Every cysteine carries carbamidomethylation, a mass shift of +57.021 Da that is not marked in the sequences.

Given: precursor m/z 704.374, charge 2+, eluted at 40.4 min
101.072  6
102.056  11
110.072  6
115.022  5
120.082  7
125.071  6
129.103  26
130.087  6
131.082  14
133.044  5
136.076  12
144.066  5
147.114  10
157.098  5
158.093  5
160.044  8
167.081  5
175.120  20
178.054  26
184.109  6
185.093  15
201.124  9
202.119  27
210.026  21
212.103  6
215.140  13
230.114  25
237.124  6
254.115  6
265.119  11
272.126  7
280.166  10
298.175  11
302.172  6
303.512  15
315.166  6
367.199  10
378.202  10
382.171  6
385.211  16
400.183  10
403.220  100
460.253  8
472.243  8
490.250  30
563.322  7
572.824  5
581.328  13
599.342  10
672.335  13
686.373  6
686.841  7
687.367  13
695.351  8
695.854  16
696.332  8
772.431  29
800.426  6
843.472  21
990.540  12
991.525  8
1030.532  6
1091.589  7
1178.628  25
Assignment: TYLMVKPDGVER [secure, 99%]
Intensity explained: 15%
Source protein: Nucleoside diphosphate kinase (ndk, A0ABT6TGQ2)
Residues: 4-15
Order not shown by the fragments: T1-Y2, M4-V5, P7-D8, G9-E11
Peak assignments:
102.056  imm. E
136.076  imm. Y
158.093  y1-NH3
175.120  y1
237.124  a2
265.119  b2
378.202  b3
460.253  y4
672.335  y6
695.854  precursor-NH3++
800.426  y7
1030.532  y9

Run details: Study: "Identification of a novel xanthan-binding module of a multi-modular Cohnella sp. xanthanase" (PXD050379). organism=Cohnella sp. Recorded for this sample: strain: 56 VKM B-36720; genome: JAZDQE000000000; material: culture supernatant (secretome); extract: in-gel tryptic digest. Proteins were subjected to digestion with trypsin. Fragment spectra were generated by HCD and measured on Q Exactive HF.